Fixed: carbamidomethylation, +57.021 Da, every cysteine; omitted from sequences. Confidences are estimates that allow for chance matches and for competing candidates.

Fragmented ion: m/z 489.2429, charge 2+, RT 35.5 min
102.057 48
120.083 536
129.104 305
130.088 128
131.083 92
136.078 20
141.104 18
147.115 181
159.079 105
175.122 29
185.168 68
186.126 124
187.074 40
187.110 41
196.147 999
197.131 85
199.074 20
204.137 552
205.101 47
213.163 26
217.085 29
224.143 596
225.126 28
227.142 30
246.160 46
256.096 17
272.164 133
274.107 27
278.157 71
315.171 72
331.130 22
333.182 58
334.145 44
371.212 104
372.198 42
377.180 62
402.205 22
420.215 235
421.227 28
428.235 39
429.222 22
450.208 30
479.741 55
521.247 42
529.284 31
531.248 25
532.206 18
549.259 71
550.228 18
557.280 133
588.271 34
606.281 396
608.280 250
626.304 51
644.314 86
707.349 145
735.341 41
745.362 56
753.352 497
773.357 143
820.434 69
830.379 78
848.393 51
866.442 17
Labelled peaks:
147.115,y1 +K
204.137,y2 +G
333.182,y3 +E
420.215,y4 +S
549.259,y5 +E
606.281,y6 +G
753.352,y7 +F
377.180,y7 2+
866.442,y8 +L
225.126,b2 +(pyro)-QL
372.198,b3 +F
429.222,b4 +G
129.104,y1-H2O
130.088,y1-NH3
186.126,y2-H2O
187.110,y2-NH3
315.171,y3-H2O
402.205,y4-H2O
531.248,y5-H2O
588.271,y6-H2O
735.341,y7-H2O
197.131,a2
187.074,internal-GE
199.074,internal-ES-H2O
205.101,internal-FG
217.085,internal-ES
256.096,internal-GES-H2O
274.107,internal-GES
334.145,internal-FGE
102.057,immonium E
120.083,immonium F
Interpretation: (pyro)-QLFGESEGK (90%)
Matched intensity: 51% | Cleavages seen: 8 of 8 | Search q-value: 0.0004 | Measured neutral mass: 976.471 Da | Stretches of unproven order: none
Likely also present: SALVSAGDMK/2 at m/z 489.76, with b2 159.079, b3 272.164, y2 278.157, y4 450.208, y5 521.247, y6 608.280, y7 707.349, y8 820.434

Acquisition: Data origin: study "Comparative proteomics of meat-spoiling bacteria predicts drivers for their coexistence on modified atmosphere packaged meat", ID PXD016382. Experimental condition: material: bacterial cells; medium: meat simulation medium; time: exponential growth phase. Enzyme: trypsin. The peptide ions were fragmented by HCD; the mass spectrometer was Q Exactive HF-X.